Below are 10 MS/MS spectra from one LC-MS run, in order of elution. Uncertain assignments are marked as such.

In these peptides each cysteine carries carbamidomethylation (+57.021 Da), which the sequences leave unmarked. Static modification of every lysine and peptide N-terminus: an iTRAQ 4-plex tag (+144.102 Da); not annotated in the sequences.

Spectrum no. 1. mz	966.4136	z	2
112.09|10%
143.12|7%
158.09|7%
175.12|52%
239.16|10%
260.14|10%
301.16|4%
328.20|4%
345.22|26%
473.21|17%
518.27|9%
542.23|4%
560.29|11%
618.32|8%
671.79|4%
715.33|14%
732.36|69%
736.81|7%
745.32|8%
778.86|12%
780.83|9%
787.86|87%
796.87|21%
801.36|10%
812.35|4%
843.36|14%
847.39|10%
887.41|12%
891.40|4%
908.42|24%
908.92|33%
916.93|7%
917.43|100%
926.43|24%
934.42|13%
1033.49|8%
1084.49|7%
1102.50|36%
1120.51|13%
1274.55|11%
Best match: DSGRGDS(ph)VSDNGSEAVR
How sure: probable
Other possibilities: n/a
Formula: C68[13C]3H119N25[15N]O35P | Precursor mass error: -0.7 ppm | Backbone bonds with an ion: 9 of 16
Identified fragments:
ion	m/z
y1	175.12
y3	345.22
y6	618.32
y7	732.36
y8	847.39
y9	934.42
y10	1033.49
b1	260.14
b4	560.29
y1-NH3	158.09
y3-NH3	328.20
y7-NH3	715.33
y13-H3PO4	1274.55
y16-H3PO4++	787.86
b7-H3PO4	801.36
b14-H3PO4++	745.32
b15-H3PO4++	780.83
precursor-H3PO4++	917.43
int. SGR	301.16
imm. R-NH3	112.09

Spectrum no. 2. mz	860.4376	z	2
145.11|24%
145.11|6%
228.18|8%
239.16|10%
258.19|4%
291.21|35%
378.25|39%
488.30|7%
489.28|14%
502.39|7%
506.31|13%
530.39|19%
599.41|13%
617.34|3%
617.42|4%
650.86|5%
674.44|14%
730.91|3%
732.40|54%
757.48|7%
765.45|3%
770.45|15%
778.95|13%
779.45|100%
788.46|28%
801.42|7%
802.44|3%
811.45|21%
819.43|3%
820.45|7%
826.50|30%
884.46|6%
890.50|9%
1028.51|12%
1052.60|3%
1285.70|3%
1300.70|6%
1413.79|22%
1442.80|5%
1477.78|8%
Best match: LKSGM(ox)S(ph)PEQSK
How sure: confident
Other possibilities: n/a
Formula: C61[13C]9H123N17[15N]3O25PS | Precursor mass error: -1.9 ppm | Backbone bonds with an ion: 8 of 10
Identified fragments:
ion	m/z
y1	291.21
y2	378.25
y3	506.31
y5	732.40
b1	258.19
b2	530.39
b3	617.42
b4	674.44
y3-H2O	488.30
y3-NH3	489.28
y4-H2O	617.34
y6-H3PO4	801.42
b3-H2O	599.41
b5-CH4SO	757.48
b6-H3PO4	890.50
a2	502.39
precursor-H3PO4++	811.45
whole tag	145.11

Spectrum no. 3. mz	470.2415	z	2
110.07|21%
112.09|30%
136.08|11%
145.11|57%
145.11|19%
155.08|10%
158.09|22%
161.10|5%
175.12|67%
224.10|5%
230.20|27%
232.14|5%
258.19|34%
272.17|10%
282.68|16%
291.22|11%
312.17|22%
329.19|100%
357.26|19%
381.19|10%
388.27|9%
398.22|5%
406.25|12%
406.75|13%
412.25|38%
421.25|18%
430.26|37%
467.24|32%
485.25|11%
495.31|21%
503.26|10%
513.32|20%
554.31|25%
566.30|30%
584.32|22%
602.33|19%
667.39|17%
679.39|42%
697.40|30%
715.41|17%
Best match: IVSS(ph)PGR
How sure: confident
Other possibilities: n/a
Formula: C34[13C]3H67N11[15N]O14P | Precursor mass error: -2.5 ppm | Backbone bonds with an ion: 5 of 6
Identified fragments:
ion	m/z
y1	175.12
y2	232.14
y3	329.19
b1	258.19
b2	357.26
y1-NH3	158.09
y3-NH3	312.17
y4-H3PO4	398.22
y5-H3PO4	485.25
y6-H3PO4	584.32
b4-H3PO4	513.32
b6-H3PO4	667.39
a1	230.20
precursor-H3PO4++	421.25
int. PG	155.08
imm. R-NH3	112.09
whole tag	145.11

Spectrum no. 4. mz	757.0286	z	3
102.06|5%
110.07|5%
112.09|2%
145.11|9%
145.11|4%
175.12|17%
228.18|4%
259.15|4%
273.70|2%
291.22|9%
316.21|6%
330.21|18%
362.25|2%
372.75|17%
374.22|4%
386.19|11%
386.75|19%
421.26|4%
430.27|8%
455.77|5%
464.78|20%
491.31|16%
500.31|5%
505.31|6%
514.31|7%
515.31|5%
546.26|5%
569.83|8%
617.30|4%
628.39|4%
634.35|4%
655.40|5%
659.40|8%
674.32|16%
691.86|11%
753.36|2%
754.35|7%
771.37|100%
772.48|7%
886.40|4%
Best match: NQKLSS(ph)VEEDPGANQER
How sure: likely
Other possibilities: NQKLS(ph)SVEEDPGANQER - unlikely
The peaks do not settle the modification site.
Identified fragments for the leading candidate:
ion	m/z
y1	175.12
y4	546.26
y5	617.30
y6	674.32
y7	771.37
y7++	386.19
y8	886.40
b1	259.15
b3	659.40
b3++	330.21
b4++	386.75
b5++	430.27
y7-H2O	753.36
y7-NH3	754.35
b5-H2O++	421.26
b6-H3PO4++	464.78
b7-H3PO4++	514.31
imm. E	102.06
imm. R-NH3	112.09
whole tag	145.11

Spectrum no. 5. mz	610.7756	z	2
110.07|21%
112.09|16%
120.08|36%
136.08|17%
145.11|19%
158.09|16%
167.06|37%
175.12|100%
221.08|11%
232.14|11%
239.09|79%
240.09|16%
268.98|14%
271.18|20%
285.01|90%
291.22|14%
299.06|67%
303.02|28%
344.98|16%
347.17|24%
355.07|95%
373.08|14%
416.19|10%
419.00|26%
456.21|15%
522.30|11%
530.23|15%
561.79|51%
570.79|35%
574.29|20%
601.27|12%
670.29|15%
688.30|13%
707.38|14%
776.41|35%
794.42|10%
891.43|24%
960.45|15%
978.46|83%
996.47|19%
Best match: SDS(ph)NASFLR
How sure: confident
Other possibilities: n/a
Formula: C45[13C]3H78N14[15N]O20P | Precursor mass error: +0.8 ppm | Backbone bonds with an ion: 5 of 8
Identified fragments:
ion	m/z
y1	175.12
y4	522.30
y6	707.38
b1	232.14
b2	347.17
y1-NH3	158.09
y2-NH3	271.18
y7-H3PO4	776.41
y8-H3PO4	891.43
b3-H3PO4	416.19
b4-H3PO4	530.23
b5-H3PO4	601.27
b6-H3PO4	688.30
precursor-H3PO4++	561.79
imm. R-NH3	112.09
imm. F	120.08
whole tag	145.11

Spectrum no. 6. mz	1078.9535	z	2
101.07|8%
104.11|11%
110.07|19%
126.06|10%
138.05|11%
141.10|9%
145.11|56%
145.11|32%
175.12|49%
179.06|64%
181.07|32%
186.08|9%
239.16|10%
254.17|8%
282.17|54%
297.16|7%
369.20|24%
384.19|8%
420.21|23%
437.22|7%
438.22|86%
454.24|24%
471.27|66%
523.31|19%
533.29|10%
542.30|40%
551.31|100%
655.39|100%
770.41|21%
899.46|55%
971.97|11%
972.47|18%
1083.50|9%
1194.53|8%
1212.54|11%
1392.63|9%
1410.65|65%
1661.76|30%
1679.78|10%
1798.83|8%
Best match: HSS(ph)LPTES(ph)DEDIAPAQR
How sure: probable
Other possibilities: HSS(ph)LPT(ph)ESDEDIAPAQR - unlikely
The peaks do not settle the modification site.
Formula: C80[13C]3H135N24[15N]O38P2 | Precursor mass error: -1.0 ppm | Backbone bonds with an ion: 8 of 16
Identified fragments for the leading candidate:
ion	m/z
y1	175.12
y4	471.27
y5	542.30
y6	655.39
y7	770.41
y8	899.46
b1	282.17
b2	369.20
y4-NH3	454.24
y10-H3PO4	1083.50
y11-H3PO4	1212.54
y13-H3PO4	1410.65
b3-H3PO4	438.22
b4-H3PO4	551.31
a1	254.17
int. PAQ	297.16
imm. Q	101.07
imm. H	110.07
whole tag	145.11

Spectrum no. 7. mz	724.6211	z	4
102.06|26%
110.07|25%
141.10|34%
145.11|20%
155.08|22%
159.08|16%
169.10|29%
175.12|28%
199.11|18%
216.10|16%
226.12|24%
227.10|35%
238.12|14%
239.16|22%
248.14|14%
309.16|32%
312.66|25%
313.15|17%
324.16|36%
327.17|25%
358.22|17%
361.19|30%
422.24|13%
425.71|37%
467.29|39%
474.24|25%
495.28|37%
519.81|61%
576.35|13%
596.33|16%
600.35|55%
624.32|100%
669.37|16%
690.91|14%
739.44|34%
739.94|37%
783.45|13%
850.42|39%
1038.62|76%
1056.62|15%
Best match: VNHEPEPASGASPGATIPKS(ph)PSQLR
How sure: confident
Other possibilities: n/a
Formula: C116[13C]6H200N35[15N]2O42P | Precursor mass error: +0.7 ppm | Backbone bonds with an ion: 8 of 24
Identified fragments:
ion	m/z
y1	175.12
y5	600.35
b2	358.22
b3	495.28
b3++	248.14
b4	624.32
b4++	312.66
b5++	361.19
b6	850.42
b6++	425.71
b7++	474.24
y6-H3PO4	669.37
y8-H3PO4	1038.62
y8-H3PO4++	519.81
y9-H3PO4++	576.35
y12-H3PO4++	690.91
y13-H3PO4++	739.44
a3	467.29
a4	596.33
int. PA-CO	141.10
int. PG	155.08
int. AS	159.08
int. PA	169.10
int. EP-CO	199.11
int. SQ	216.10
int. PGA	226.12
int. EP	227.10
int. PSQ	313.15
int. PEP	324.16
int. PGAT	327.17
imm. E	102.06
imm. H	110.07
whole tag	145.11
y13-H3PO4++ 13C	739.94

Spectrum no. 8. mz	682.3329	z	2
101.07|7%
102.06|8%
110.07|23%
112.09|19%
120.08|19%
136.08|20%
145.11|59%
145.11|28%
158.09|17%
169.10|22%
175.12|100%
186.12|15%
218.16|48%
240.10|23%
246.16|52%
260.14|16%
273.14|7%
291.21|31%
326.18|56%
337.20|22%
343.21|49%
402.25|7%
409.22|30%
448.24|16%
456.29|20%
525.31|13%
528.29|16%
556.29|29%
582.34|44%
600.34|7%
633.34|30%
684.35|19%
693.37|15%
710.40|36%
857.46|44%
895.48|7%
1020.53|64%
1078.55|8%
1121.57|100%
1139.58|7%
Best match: TYFQGS(ph)LPAR
How sure: confident
Other possibilities: n/a
Formula: C56[13C]3H91N15[15N]O19P | Precursor mass error: +4.2 ppm | Backbone bonds with an ion: 7 of 9
Identified fragments:
ion	m/z
y1	175.12
y3	343.21
y4	456.29
b1	246.16
b2	409.22
b3	556.29
b4	684.35
y1-NH3	158.09
y3-NH3	326.18
y5-H3PO4	525.31
y6-H3PO4	582.34
y7-H3PO4	710.40
y8-H3PO4	857.46
b8-H3PO4	1020.53
a1	218.16
a3	528.29
precursor-H3PO4++	633.34
int. PA	169.10
imm. Q	101.07
imm. R-NH3	112.09
imm. F	120.08
imm. Y	136.08
whole tag	145.11

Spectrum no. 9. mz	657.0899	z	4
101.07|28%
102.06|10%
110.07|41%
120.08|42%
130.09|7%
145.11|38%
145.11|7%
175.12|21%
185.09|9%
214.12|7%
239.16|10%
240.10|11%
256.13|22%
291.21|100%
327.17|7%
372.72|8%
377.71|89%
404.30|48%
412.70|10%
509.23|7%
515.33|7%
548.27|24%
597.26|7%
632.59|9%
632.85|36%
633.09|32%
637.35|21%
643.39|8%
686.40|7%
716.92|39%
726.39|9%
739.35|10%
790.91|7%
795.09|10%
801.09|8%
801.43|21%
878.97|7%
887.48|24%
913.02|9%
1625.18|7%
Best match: AQNGRT(ph)PEDERNLFIQQIK
How sure: possible
Other possibilities: n/a
Identified fragments:
ion	m/z
y1	291.21
y2	404.30
y10++	716.92
y13++	887.48
b9++	597.26
y3-NH3	515.33
y4-NH3	643.39
y13-NH3++	878.97
b6-H3PO4++	377.71
b9-H3PO4++	548.27
precursor-H3PO4++++	632.59
imm. Q	101.07
imm. E	102.06
imm. F	120.08
whole tag	145.11

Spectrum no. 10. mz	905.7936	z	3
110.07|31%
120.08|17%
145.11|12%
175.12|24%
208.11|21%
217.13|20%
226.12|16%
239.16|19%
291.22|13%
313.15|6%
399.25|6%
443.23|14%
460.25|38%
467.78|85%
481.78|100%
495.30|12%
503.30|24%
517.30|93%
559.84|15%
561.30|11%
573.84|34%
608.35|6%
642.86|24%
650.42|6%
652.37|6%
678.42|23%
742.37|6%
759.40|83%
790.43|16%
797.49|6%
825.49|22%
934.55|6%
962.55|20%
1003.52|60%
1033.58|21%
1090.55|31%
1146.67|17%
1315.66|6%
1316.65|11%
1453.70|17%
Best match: NFKFHALS(ph)SPQSPFPTTPTSR
How sure: likely
Other possibilities: NFKFHALSS(ph)PQSPFPTTPTSR - unlikely
The peaks do not settle the modification site.
Identified fragments for the leading candidate:
ion	m/z
y1	175.12
y4	460.25
y5	561.30
y7	759.40
y9	1003.52
y10	1090.55
y12	1315.66
b3	678.42
b4	825.49
b5	962.55
b5++	481.78
b6	1033.58
b6++	517.30
b7	1146.67
b7++	573.84
y4-NH3	443.23
y7-NH3	742.37
b8-H3PO4++	608.35
a3	650.42
a4	797.49
a5	934.55
int. PQ	226.12
int. SPQ	313.15
imm. H	110.07
imm. F	120.08
whole tag	145.11

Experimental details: The sample originates from Mus musculus. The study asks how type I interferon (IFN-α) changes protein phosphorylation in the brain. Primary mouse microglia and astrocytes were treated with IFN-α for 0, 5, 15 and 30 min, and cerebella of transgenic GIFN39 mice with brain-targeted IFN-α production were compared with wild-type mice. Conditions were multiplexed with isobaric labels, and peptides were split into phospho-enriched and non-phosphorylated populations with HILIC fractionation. The sample: material: primary astrocytes; extract: singly phosphorylated peptides; fraction: 2. The digest was prepared with trypsin. Spectra were acquired on Q Exactive.